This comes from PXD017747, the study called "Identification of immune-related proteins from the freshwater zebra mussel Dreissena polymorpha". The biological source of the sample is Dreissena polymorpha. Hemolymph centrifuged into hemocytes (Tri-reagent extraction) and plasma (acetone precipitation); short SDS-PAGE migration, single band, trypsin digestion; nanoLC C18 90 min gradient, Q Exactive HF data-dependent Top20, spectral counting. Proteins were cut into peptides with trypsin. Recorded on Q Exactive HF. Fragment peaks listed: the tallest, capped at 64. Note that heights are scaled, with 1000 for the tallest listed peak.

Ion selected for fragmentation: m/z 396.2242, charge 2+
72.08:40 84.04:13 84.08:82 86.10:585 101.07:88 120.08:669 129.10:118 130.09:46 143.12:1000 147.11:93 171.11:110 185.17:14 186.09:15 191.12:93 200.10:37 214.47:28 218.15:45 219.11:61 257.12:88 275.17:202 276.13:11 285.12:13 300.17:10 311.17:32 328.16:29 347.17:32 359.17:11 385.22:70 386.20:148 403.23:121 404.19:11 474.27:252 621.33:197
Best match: GLFAQGAK
Chance of being right: 99%
Alternative assignments: none
Molecular formula: C36H58N10O10; Monoisotopic mass: 790.4337 Da; Error: +0.1 ppm; Measured neutral mass: 790.434 Da; Stretches of unproven order: G1-L2
Fragment ions:
imm Q-NH3	84.04
imm K-NH3	84.08
imm L/I	86.10
imm Q	101.07
imm F	120.08
y1-H2O	129.10
y1-NH3	130.09
a2	143.12
y1	147.11
b2	171.11
int. QG	186.09
int. FA-CO	191.12
int. AQ	200.10
y2	218.15
int. FA	219.11
int. AQG	257.12
y3	275.17
y6++	311.17
int. AQGA	328.16
int. FAQ	347.17
y4-H2O	385.22
y4-NH3	386.20
y4	403.23
int. FAQG	404.19
y5	474.27
y6	621.33